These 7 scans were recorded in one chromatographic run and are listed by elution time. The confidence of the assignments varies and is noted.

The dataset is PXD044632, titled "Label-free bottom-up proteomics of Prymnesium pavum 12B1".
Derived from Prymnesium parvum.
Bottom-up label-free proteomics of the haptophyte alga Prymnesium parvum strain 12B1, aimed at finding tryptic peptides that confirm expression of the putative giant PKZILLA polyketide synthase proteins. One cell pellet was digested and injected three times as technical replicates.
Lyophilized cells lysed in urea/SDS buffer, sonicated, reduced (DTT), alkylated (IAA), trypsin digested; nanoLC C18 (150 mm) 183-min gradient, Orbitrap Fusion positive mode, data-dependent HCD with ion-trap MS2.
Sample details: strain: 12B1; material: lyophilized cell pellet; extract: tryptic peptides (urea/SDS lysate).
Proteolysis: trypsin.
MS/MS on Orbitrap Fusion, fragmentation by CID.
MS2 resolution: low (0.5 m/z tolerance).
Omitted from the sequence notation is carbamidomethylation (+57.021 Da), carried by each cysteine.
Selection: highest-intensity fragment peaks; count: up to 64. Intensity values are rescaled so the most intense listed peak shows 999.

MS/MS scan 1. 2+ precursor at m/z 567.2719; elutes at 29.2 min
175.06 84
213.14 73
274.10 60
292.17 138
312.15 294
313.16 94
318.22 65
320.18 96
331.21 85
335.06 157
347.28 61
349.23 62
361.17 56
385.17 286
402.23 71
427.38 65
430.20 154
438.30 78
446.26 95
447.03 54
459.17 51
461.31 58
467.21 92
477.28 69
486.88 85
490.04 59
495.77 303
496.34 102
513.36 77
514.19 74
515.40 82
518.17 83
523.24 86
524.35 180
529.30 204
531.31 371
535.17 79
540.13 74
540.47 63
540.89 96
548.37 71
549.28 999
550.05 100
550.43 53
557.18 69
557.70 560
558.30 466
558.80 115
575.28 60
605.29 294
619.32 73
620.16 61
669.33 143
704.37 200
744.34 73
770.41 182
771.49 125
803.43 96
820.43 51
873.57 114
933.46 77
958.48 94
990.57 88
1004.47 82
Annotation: y1 at 175.06 | y2 at 312.15 | a4 or y5^2 at 335.06 | y3 at 427.38 | b5-H2O at 446.26 | y7^2 at 467.21 | y8^2 at 495.77 | y4-NH3 at 523.24 | y9^2 at 531.31 | y4 at 540.13 | precursor-H2O^2 at 557.70 | b6-H2O at 575.28 | y5 at 669.33 | y6 at 770.41 | b8-H2O at 803.43 | y7 at 933.46 | b9 at 958.48 | y8 at 990.57
Putative peptide: AAGYTELDHR via the M+1 peak (0.99)
Measured neutral mass: 1132.529 Da (M+1 peak)

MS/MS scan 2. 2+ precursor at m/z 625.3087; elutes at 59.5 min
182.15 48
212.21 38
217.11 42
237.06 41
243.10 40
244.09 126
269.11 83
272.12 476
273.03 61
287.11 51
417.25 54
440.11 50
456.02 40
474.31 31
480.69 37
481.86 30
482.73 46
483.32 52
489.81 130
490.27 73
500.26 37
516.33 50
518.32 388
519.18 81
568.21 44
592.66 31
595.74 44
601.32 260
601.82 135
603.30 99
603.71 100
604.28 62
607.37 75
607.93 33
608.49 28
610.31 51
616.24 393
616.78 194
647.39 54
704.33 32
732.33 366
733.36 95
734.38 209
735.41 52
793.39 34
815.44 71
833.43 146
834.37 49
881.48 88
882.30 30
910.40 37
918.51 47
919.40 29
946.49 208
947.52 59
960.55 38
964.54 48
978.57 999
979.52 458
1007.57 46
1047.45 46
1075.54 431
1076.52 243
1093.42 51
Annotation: a2 at 244.09 | b2 at 272.12 | y2-NH3 at 287.11 | y3 at 417.25 | y8^2 at 489.81 | y4-H2O at 500.26 | b4 at 516.33 | y4 at 518.32 | y4 M+1 at 519.18 | b5 at 603.30 | precursor-H2O^2 at 616.24 | y5 at 647.39 | a6 at 704.33 | b6 at 732.33 | b6 M+1 at 733.36 | y6 at 734.38 | y6 M+1 at 735.41 | b7-H2O at 815.44 | b7 at 833.43 | b7 M+1 at 834.37 | y7 at 881.48 | y7 M+1 at 882.30 | a8 at 918.51 | b8 at 946.49 | b8 M+1 at 947.52 | y8-H2O at 960.55 | y8 at 978.57 | y8 M+1 at 979.52 | b9 at 1075.54 | b9 M+1 at 1076.52
Putative peptide: [+27.9949]-SRPFSETLER (0.70); alternatively S[+27.9949]RPFSETLER (0.15); alternatively another sequence or form (0.15)
The fragments leave the site open.
Measured neutral mass: 1248.603 Da

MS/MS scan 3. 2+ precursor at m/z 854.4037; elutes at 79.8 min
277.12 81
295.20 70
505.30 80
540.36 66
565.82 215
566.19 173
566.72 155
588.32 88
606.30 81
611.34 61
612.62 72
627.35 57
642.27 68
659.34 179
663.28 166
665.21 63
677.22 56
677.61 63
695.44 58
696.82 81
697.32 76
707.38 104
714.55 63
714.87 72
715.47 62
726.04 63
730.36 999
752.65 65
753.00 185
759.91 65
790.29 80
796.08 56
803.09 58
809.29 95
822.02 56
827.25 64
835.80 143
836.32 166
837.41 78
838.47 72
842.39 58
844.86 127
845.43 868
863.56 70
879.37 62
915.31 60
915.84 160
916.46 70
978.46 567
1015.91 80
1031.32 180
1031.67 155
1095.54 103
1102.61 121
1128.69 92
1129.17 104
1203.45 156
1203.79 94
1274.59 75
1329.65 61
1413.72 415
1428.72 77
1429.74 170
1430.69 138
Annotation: b2-H2O at 277.12 | b2 at 295.20 | y5 or b4 at 505.30 | b5-H2O at 588.32 | b5 at 606.30 | b6-H2O at 659.34 | b6 at 677.22 | y13^2 at 707.38 | y7 at 730.36 | b7 at 863.56 | b8 at 978.46 | y9 at 1031.32 | y10 at 1102.61 | y11 or b10 at 1203.45 | b11 at 1274.59 | y13 at 1413.72
Putative peptide: [+27.9949]-EHPLTAWDPQATTGR (0.80); alternatively another sequence or form (0.20)
Measured neutral mass: 1706.793 Da

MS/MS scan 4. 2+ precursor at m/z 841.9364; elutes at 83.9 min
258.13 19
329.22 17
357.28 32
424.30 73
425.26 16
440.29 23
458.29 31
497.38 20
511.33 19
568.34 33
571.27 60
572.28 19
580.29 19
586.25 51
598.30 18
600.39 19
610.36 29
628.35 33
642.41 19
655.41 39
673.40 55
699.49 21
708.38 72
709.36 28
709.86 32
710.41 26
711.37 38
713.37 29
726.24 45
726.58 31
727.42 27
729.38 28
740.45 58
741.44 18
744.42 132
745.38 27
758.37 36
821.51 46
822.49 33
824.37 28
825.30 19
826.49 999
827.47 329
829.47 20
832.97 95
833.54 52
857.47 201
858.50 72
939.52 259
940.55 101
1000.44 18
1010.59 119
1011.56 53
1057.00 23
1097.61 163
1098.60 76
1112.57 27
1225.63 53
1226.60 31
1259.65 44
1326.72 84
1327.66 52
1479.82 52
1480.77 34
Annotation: b4 at 357.28 | y4 at 424.30 | y4 M+1 at 425.26 | b5-H2O at 440.29 | b5 at 458.29 | b6-H2O at 568.34 | y5 at 571.27 | y5 M+1 at 572.28 | b6 at 586.25 | y6 at 642.41 | b7-H2O at 655.41 | b7 at 673.40 | y7-H2O at 711.37 | y14^2 at 713.37 | y7 at 729.38 | b8 at 744.42 | b8 M+1 at 745.38 | y8 at 826.49 | y8 M+1 at 827.47 | precursor-H2O^2 at 832.97 | b9 at 857.47 | b9 M+1 at 858.50 | y9 at 939.52 | y9 M+1 at 940.55 | y10 at 1010.59 | y10 M+1 at 1011.56 | y11 at 1097.61 | y11 M+1 at 1098.60 | b12 at 1112.57 | y12 at 1225.63 | y12 M+1 at 1226.60 | b13 at 1259.65 | y13 at 1326.72 | y13 M+1 at 1327.66 | b15 at 1479.82 | b15 M+1 at 1480.77
Putative peptide: SAVVTQSALPSAFGYGK (0.99)
Measured neutral mass: 1681.858 Da
Peptide ends: one end was not made by the enzyme

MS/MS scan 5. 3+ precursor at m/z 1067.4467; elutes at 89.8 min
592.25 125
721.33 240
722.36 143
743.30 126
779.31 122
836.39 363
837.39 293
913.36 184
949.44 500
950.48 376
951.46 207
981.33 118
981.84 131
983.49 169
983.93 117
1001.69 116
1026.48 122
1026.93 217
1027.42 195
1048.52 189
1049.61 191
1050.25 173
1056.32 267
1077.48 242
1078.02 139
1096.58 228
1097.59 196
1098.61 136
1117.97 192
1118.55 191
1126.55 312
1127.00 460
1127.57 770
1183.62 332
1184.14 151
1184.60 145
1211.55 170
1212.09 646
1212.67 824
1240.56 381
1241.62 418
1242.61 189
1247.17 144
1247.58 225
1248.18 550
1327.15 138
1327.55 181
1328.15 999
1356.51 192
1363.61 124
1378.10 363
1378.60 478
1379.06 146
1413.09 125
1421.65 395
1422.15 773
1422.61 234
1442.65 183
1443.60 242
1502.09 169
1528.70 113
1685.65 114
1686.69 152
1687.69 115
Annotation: y5 at 592.25 | y6 at 721.33 | y6 M+1 at 722.36 | b8 at 779.31 | y7 or b9 at 836.39 | y8 or b10 at 949.44 | y19^2 at 1026.48 | b11 at 1048.52 | y9 at 1096.58 | y9 M+1 at 1097.59 | y21^2 or b23^2 at 1126.55 | y10 at 1183.62 | y23^2 at 1211.55 | y11 at 1240.56 | y24^2 at 1247.17 | y25^2 at 1327.55 | y13 at 1442.65
Putative peptide: AGACSTCAGIVTSGTVDQSDGSFLDEDQMAK with a sodium ion in place of a proton (+21.982 Da) (unlocalised) (0.40); alternatively another sequence or form (0.60)
Measured neutral mass: 3199.318 Da

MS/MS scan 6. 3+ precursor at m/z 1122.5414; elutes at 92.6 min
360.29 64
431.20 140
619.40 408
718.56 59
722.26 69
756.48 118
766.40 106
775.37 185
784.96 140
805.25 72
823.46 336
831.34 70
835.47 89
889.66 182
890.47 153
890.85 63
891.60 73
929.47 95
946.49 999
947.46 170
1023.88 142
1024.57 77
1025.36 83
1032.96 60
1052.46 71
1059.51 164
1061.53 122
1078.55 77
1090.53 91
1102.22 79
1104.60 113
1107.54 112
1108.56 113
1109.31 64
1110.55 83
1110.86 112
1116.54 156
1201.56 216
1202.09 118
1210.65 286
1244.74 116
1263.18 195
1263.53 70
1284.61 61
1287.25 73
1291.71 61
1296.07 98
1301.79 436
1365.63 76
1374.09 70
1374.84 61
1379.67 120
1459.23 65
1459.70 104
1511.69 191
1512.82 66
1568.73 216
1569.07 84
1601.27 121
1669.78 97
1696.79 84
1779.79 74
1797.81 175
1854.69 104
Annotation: y4 at 360.29 | y5 at 431.20 | y7 at 619.40 | y8 at 718.56 | y17^2 at 756.48 | b7 at 766.40 | y9 at 775.37 | y18^2 at 784.96 | b8-H2O at 805.25 | b8 at 823.46 | y19^2 at 835.47 | y10 at 889.66 | y21^2 or y11-NH3 at 929.47 | y11 at 946.49 | y11 M+1 at 947.46 | b20^2 at 1032.96 | b21-H2O^2 at 1052.46 | y12 at 1059.51 | b21^2 at 1061.53 | b10 at 1110.55 | y13 at 1116.54 | b24-H2O^2 at 1201.56 | b24^2 at 1210.65 | y14 at 1244.74 | y27-H2O^2 at 1263.18 | y15-NH3 at 1284.61 | b26-H2O^2 at 1287.25 | y28-H2O^2 at 1291.71 | b26^2 at 1296.07 | y15 at 1301.79 | b13 at 1379.67 | b30-H2O^2 at 1459.23 | y17 at 1511.69 | y17 M+1 at 1512.82 | y18 at 1568.73 | b34-H2O^2 at 1601.27 | y19 at 1669.78 | b16 at 1696.79 | b17-H2O at 1779.79 | b17 at 1797.81 | b18 at 1854.69
Putative peptide: TPGHPEFGWTP[+15.9949]GVESTTGPLGQGIGNGVGMAAAAK (0.30); alternatively TPGHPEFGW[+15.9949]TPGVESTTGPLGQGIGNGVGMAAAAK (0.30); alternatively TP[+15.9949]GHPEFGWTPGVESTTGPLGQGIGNGVGMAAAAK (0.10); alternatively another sequence or form (0.30)
The fragments leave the site open.
Measured neutral mass: 3364.602 Da

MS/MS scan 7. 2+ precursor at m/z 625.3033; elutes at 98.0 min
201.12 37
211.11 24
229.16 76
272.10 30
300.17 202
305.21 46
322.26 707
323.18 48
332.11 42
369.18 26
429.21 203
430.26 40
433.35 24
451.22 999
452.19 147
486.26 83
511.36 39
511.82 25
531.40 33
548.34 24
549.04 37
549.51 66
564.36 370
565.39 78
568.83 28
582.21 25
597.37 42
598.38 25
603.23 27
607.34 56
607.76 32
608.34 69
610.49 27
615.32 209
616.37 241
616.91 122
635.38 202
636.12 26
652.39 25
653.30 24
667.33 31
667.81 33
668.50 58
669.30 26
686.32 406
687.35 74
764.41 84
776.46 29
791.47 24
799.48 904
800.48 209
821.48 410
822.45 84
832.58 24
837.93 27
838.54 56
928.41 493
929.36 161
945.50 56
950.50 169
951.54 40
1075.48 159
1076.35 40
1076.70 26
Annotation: a2 at 201.12 | b2-H2O at 211.11 | b2 at 229.16 | a3 at 272.10 | b3 at 300.17 | y2-NH3 at 305.21 | y2 at 322.26 | b4 at 429.21 | b4 M+1 at 430.26 | y3-H2O at 433.35 | y3 at 451.22 | y3 M+1 at 452.19 | b5 at 486.26 | y9^2 at 511.36 | y4 at 564.36 | y4 M+1 at 565.39 | b6-H2O at 597.37 | b6 at 615.32 | precursor-H2O^2 at 616.37 | y5 at 635.38 | b7 at 686.32 | b7 M+1 at 687.35 | y6 at 764.41 | b8 at 799.48 | b8 M+1 at 800.48 | y7 at 821.48 | y7 M+1 at 822.45 | b9 at 928.41 | b9 M+1 at 929.36 | y8 at 950.50 | y8 M+1 at 951.54 | b10 at 1075.48 | b10 M+1 at 1076.35
Putative peptide: [+27.9949]-SLAEGEALEFR (0.90)
Measured neutral mass: 1248.592 Da